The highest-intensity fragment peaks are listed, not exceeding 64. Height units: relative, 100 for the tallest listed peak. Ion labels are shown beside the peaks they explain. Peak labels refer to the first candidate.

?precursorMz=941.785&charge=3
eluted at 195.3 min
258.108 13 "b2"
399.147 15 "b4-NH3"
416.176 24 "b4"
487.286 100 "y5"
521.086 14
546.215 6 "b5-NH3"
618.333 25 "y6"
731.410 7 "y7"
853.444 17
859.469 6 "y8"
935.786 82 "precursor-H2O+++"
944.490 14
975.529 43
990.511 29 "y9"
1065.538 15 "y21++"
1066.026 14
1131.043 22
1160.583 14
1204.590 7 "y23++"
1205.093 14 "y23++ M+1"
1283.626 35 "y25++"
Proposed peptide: QESAFMEDARSPVGASGLMQLMPATAK
Reliability: 0.90
Next best: none
PTMs: none
Calculated mass: 2822.3401 Da
Matched intensity: 73%
Source protein: Soluble lytic transglycosylase (PP_2130, Q88L07)
Organism: Pseudomonas putida
Observed mass: 2822.333 Da
Residues whose order the peaks leave open: Q1-E2, S3-A4, F5-M6, E7-L18, P23-K27

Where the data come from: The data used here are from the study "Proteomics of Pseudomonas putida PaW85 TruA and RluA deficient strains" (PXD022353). Source organism: Pseudomonas putida KT2440. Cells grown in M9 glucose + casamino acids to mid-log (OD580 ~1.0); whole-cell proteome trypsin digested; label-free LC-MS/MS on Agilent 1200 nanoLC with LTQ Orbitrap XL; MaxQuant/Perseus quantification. Conditions of this sample: strain: PaW85 (KT2440 isogenic); material: whole cells; genotype: rluA deletion; medium: M9 glucose + casamino acids; time: mid-log phase. Enzymatic digestion was performed using trypsin. Acquisition was done on LTQ Orbitrap XL.